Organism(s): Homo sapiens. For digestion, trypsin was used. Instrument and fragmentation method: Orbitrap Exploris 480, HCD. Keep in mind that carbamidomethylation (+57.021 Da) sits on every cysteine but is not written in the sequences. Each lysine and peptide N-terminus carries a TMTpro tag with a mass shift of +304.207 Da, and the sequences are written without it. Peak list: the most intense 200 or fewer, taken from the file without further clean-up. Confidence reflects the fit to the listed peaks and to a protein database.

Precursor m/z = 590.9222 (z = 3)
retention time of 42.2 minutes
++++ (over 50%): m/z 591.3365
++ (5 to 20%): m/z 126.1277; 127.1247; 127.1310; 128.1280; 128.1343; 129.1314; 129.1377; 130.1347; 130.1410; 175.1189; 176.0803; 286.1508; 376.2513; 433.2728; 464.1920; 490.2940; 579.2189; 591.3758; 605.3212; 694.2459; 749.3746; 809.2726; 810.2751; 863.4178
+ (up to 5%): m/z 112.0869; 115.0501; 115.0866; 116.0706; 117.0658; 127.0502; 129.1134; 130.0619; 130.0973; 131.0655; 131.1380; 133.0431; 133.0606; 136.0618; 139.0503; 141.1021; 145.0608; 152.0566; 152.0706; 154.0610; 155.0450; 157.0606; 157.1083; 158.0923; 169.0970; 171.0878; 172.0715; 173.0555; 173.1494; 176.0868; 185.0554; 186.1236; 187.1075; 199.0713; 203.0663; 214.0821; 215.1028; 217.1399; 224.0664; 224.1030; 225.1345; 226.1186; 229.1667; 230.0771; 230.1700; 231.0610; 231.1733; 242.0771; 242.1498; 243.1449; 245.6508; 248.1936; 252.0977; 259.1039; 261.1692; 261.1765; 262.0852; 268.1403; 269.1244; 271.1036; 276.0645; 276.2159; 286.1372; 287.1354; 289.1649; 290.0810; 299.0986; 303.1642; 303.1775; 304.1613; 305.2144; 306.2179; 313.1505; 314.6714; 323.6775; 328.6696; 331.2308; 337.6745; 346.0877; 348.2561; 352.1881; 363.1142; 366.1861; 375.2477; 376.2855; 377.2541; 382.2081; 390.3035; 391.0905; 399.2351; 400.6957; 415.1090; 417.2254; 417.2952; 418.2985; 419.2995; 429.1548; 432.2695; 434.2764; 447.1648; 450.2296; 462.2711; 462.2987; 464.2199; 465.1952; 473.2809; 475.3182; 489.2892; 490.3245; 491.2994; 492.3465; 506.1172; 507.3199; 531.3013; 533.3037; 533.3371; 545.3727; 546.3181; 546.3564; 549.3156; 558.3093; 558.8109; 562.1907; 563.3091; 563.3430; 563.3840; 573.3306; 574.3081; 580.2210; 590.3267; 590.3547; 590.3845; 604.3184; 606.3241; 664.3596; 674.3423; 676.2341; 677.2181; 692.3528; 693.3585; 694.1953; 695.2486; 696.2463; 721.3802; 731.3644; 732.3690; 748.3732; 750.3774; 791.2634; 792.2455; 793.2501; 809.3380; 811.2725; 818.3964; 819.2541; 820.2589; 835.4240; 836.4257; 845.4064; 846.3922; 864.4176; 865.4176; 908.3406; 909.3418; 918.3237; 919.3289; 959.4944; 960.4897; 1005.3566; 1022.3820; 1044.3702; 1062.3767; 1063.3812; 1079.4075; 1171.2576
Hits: {"AGGDSGNVDDDCER": "99%"}
Modifications: only the fixed ones
Formula: C61[13C]7H108N20[15N]2O31S
Monoisotopic mass: 1769.7447 Da
Explained intensity: 63%
Backbone bonds with an ion: 13 of 13
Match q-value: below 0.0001
Species: Homo sapiens
Neutral mass: 1769.745 Da
Annotated peaks:
112.0869	imm. R-NH3
115.0501	int. GG
117.0658	int. SG-CO
126.1277	reporter ion
127.0502	int. SG-H2O
127.1247	reporter ion
127.1310	reporter ion
128.1280	reporter ion
128.1343	reporter ion
129.1134	imm. R
129.1314	reporter ion
129.1377	reporter ion
130.1347	reporter ion
130.1410	reporter ion
131.1380	reporter ion
133.0431	imm. C(cam)
145.0608	int. SG
157.1083	y1-H2O
158.0923	y1-NH3
172.0715	int. GN
173.0555	int. GD
175.1189	y1
185.0554	int. DS-H2O
187.1075	int. VD-CO
203.0663	int. DS
215.1028	int. VD
230.0771	int. GGD
231.0610	int. DD
259.1039	int. SGN
262.0852	int. CE-CO
276.0645	int. DC
286.1508	y2-H2O
287.1354	y2-NH3
290.0810	int. CE
304.1613	y2
305.2144	intact tag
306.2179	intact tag isotope
346.0877	int. DDD
348.2561	a1
376.2513	b1
377.2541	b1 isotope
391.0905	int. DDC
433.2728	b2
434.2764	b2 isotope
447.1648	y3-NH3
462.2987	a3
464.1920	y3
465.1952	y3 isotope
490.2940	b3
491.2994	b3 isotope
506.1172	int. DDDC
562.1907	y4-NH3
579.2189	y4
580.2210	y4 isotope
605.3212	b4
606.3241	b4 isotope
664.3596	a5
674.3423	b5-H2O
676.2341	y5-H2O
677.2181	y5-NH3
692.3528	b5
693.3585	b5 isotope
694.2459	y5
695.2486	y5 isotope
696.2463	y5 2nd isotope
721.3802	a6
731.3644	b6-H2O
732.3690	b6-H2O isotope
749.3746	b6
750.3774	b6 isotope
791.2634	y6-H2O
792.2455	y6-NH3
793.2501	y6-NH3 isotope
809.2726	y6
810.2751	y6 isotope
811.2725	y6 2nd isotope
835.4240	a7
836.4257	a7 isotope
845.4064	b7-H2O
846.3922	b7-NH3
863.4178	b7
864.4176	b7 isotope
865.4176	b7 2nd isotope
908.3406	y7
909.3418	y7 isotope
1005.3566	y8-NH3
1022.3820	y8
1062.3767	y9-NH3
1063.3812	y9-NH3 isotope
1079.4075	y9